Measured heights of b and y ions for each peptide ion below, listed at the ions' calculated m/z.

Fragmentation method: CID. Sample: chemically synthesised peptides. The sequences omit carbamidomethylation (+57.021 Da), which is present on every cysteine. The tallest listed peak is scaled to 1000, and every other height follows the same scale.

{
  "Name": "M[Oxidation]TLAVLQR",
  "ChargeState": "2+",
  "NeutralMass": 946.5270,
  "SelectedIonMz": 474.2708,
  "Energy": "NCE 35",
  "peaks": {"175.119": [130, "y1"],"249.090": [360, "b2"],"303.178": [180, "y2"],"350.229": [20, "y6^2"],"362.174": [300, "b3"],"400.753": [20, "y7^2"],"416.262": [600, "y3"],"433.212": [340, "b4"],"515.330": [480, "y4"],"532.280": [170, "b5"],"586.367": [1000, "y5"],"645.364": [60, "b6"],"699.451": [390, "y6"],"773.423": [70, "b7"],"800.499": [30, "y7"]}
}

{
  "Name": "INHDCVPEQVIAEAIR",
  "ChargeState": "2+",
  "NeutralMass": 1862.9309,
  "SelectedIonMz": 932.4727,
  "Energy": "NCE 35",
  "peaks": {"359.240": [30, "y3"],"365.193": [20, "b3"],"480.220": [40, "b4"],"488.283": [20, "y4"],"559.320": [60, "y5"],"612.851": [10, "y11^2"],"640.251": [60, "b5"],"672.404": [70, "y6"],"739.319": [380, "b6"],"771.472": [40, "y7"],"818.909": [510, "y14^2"],"875.931": [70, "y15^2"],"899.531": [60, "y8"],"965.415": [20, "b8"],"1028.573": [20, "y9"],"1093.473": [20, "b9"],"1125.626": [1000, "y10"],"1192.542": [40, "b10"],"1224.695": [110, "y11"],"1305.626": [50, "b11"],"1376.663": [20, "b12"],"1384.725": [130, "y12"],"1499.752": [120, "y13"],"1505.705": [30, "b13"],"1689.827": [20, "b15"]}
}

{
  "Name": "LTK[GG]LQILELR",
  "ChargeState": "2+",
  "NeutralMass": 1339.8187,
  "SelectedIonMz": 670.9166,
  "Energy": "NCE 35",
  "peaks": {"215.139": [10, "b2"],"288.203": [180, "y2"],"322.211": [190, "y5^2"],"386.240": [40, "y6^2"],"417.246": [310, "y3"],"442.782": [10, "y7^2"],"457.277": [290, "b3"],"527.319": [20, "b8^2"],"530.330": [510, "y4"],"563.851": [1000, "y8^2"],"570.361": [260, "b4"],"583.861": [60, "b9^2"],"614.375": [560, "y9^2"],"643.414": [530, "y5"],"698.420": [240, "b5"],"771.472": [600, "y6"],"811.504": [270, "b6"],"884.556": [680, "y7"],"924.588": [200, "b7"],"1053.630": [130, "b8"],"1126.694": [80, "y8"],"1166.714": [90, "b9"]}
}

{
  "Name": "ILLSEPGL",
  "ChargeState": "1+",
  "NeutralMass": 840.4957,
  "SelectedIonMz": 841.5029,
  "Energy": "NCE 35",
  "peaks": {"286.176": [210, "y3"],"340.259": [70, "b3"],"415.219": [80, "y4"],"427.292": [20, "b4"],"502.251": [30, "y5"],"556.334": [1000, "b5"],"615.335": [90, "y6"],"653.387": [40, "b6"],"710.408": [170, "b7"],"728.419": [60, "y7"]}
}

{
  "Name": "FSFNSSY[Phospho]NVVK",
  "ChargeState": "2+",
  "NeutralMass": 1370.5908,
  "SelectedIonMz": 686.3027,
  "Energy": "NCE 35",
  "peaks": {"235.108": [100, "b2"],"246.181": [80, "y2"],"345.250": [30, "y3"],"382.176": [30, "b3"],"438.697": [20, "y7^2"],"459.293": [80, "y4"],"496.219": [320, "b4"],"569.252": [920, "y9^2"],"583.251": [110, "b5"],"670.283": [80, "b6"],"702.322": [280, "y5"],"789.354": [620, "y6"],"876.386": [1000, "y7"],"913.313": [30, "b7"],"990.429": [680, "y8"],"1027.356": [40, "b8"],"1126.424": [130, "b9"],"1137.498": [220, "y9"],"1224.530": [110, "y10"],"1225.493": [230, "b10"]}
}

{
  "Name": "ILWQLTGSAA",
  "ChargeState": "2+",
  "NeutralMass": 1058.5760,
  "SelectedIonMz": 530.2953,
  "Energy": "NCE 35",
  "peaks": {"227.175": [750, "b2"],"305.146": [583, "y4"],"406.193": [1000, "y5"],"413.255": [583, "b3"],"519.277": [500, "y6"],"541.313": [333, "b4"],"647.336": [250, "y7"],"654.397": [667, "b5"],"755.445": [833, "b6"],"812.466": [250, "b7"],"833.415": [417, "y8"],"899.499": [167, "b8"],"946.499": [83, "y9"],"970.536": [250, "b9"]}
}

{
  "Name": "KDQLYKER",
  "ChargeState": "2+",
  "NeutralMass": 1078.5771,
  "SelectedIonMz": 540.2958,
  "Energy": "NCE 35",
  "peaks": {"175.119": [80, "y1"],"244.129": [120, "b2"],"298.164": [30, "y4^2"],"304.162": [20, "y2"],"324.671": [20, "b5^2"],"388.719": [20, "b6^2"],"418.735": [130, "y6^2"],"432.257": [20, "y3"],"453.240": [40, "b7^2"],"476.248": [120, "y7^2"],"485.272": [40, "b4"],"648.335": [40, "b5"],"708.404": [20, "y5"],"776.430": [30, "b6"],"836.462": [1000, "y6"],"905.473": [100, "b7"],"951.489": [40, "y7"]}
}

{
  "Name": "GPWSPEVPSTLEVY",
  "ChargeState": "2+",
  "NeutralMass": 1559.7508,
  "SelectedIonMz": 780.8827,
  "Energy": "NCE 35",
  "peaks": {"281.150": [10, "y2"],"410.192": [20, "y3"],"428.193": [50, "b4"],"523.276": [20, "y4"],"654.288": [40, "b6"],"711.356": [20, "y6"],"753.357": [1000, "b7"],"808.409": [840, "y7"],"850.409": [20, "b8"],"907.477": [50, "y8"],"937.441": [20, "b9"],"1038.489": [20, "b10"],"1133.573": [130, "y10"],"1151.573": [20, "b11"],"1220.604": [30, "y11"],"1280.616": [80, "b12"],"1379.684": [20, "b13"]}
}

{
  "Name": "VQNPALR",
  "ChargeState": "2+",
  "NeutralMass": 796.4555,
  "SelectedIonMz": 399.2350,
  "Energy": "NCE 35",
  "peaks": {"175.119": [20, "y1"],"228.134": [490, "b2"],"228.650": [40, "y4^2"],"285.672": [20, "y5^2"],"288.203": [20, "y2"],"342.177": [170, "b3"],"349.701": [100, "y6^2"],"456.293": [320, "y4"],"570.336": [1000, "y5"],"623.351": [20, "b6"],"698.394": [20, "y6"]}
}

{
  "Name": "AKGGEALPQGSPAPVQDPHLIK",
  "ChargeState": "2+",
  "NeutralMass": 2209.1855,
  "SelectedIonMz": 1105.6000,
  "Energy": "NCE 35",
  "peaks": {"373.281": [20, "y3"],"443.225": [30, "b5"],"510.340": [30, "y4"],"514.262": [30, "b6"],"607.393": [760, "y5"],"607.848": [160, "y11^2"],"627.346": [310, "b7"],"722.420": [30, "y6"],"724.399": [20, "b8"],"792.431": [50, "y15^2"],"848.973": [20, "y16^2"],"850.478": [40, "y7"],"850.934": [20, "b18^2"],"852.457": [70, "b9"],"884.491": [20, "y17^2"],"909.479": [60, "b10"],"919.463": [40, "b19^2"],"949.547": [10, "y8"],"976.005": [210, "b20^2"],"977.523": [260, "y19^2"],"996.511": [240, "b11"],"1006.034": [90, "y20^2"],"1032.547": [390, "b21^2"],"1046.599": [200, "y9"],"1070.081": [20, "y21^2"],"1117.636": [20, "y10"],"1164.601": [160, "b13"],"1214.689": [290, "y11"],"1301.721": [60, "y12"],"1358.743": [120, "y13"],"1360.722": [70, "b15"],"1488.781": [60, "b16"],"1583.854": [820, "y15"],"1603.807": [1000, "b17"],"1696.938": [60, "y16"],"1767.975": [30, "y17"],"1837.919": [10, "b19"]}
}